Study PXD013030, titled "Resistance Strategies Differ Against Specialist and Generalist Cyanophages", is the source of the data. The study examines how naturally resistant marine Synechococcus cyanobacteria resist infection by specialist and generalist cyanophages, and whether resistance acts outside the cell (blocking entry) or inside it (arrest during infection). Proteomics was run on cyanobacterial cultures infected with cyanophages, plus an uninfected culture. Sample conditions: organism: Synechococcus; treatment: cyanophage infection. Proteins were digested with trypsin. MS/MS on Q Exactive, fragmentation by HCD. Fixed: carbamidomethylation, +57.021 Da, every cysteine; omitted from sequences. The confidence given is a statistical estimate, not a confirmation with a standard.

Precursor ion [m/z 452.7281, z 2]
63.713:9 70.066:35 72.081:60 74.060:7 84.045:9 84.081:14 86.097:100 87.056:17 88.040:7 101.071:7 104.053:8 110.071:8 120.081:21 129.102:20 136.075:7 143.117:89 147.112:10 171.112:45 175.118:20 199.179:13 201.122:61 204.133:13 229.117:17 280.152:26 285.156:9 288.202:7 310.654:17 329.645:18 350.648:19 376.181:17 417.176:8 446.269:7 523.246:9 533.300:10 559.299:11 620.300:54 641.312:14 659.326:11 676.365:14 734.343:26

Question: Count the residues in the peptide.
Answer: 9 amino acid residues.

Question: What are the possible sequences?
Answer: AVNPFGDGK, very high, 99%

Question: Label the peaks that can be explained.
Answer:
mz,ion
70.066,immonium P
72.081,immonium V
84.081,immonium K-NH3
87.056,immonium N
88.040,immonium D
120.081,immonium F
129.102,y1-H2O
143.117,a2
147.112,y1
171.112,b2
204.133,y2
285.156,b3
310.654,y6^2+
376.181,y4
417.176,internal PFGD
523.246,y5
620.300,y6
734.343,y7

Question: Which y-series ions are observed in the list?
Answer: y1, y2, y4, y5, y6 and y7.

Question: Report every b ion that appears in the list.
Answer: b2 and b3.

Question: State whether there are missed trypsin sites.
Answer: No missed sites.